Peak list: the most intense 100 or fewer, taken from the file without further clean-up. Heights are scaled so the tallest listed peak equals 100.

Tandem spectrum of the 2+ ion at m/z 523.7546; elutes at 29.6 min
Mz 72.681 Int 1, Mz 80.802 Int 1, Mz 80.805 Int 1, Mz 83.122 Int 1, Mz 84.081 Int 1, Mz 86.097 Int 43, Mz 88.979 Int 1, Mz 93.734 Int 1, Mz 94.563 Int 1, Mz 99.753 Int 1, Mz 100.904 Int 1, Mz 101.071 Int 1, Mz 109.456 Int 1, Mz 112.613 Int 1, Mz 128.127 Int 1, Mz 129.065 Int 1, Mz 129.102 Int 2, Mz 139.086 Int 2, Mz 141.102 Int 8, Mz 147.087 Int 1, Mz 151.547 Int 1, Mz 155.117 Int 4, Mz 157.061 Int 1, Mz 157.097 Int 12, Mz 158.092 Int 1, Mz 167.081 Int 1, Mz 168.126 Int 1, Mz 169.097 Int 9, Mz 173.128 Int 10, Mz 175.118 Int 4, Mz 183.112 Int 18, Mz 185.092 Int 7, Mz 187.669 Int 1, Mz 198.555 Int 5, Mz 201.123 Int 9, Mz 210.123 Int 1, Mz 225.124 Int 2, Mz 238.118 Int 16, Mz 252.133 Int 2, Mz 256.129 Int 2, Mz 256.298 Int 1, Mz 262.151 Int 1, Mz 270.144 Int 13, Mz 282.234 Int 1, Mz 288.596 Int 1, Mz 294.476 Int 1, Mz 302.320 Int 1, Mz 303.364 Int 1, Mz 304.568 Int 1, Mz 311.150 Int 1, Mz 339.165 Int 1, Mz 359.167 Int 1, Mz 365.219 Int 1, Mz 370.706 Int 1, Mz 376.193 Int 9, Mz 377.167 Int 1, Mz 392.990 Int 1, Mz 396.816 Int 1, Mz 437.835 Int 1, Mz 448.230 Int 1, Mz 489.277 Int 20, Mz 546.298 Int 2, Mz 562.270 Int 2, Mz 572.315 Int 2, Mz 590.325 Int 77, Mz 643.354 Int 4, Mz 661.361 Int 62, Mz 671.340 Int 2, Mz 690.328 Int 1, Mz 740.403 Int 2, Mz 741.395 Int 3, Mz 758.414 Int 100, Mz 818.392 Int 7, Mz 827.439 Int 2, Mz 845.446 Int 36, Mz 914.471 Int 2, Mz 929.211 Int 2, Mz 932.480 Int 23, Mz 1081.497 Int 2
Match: EVGAQNWSR
Confidence: probable
PTMs: none
Bonds covered: 6 of 8
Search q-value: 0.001
Neutral mass: 1045.495 Da
Explained peaks:
* 201.12 = a_2
* 818.39 = y_7
* 175.12 = y_1
* 562.27 = y_4
* 690.33 = y_5
* 339.17 = b_4-H2O
* 262.15 = y_2
* 101.07 = imm Q
* 448.23 = y_3
* 158.09 = y_1-NH3
Apparently also in the isolation window: LSSPATLNSR, 2+, precursor 523.28. Ions: y_3 376.19, y_4 489.28, y_5 590.33, y_6 661.36, y_7 758.41, y_8 845.45, y_9 932.48

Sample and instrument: The origin of the sample is Schistosoma mansoni. Cleaved with trypsin. Spectra were acquired on Q Exactive HF.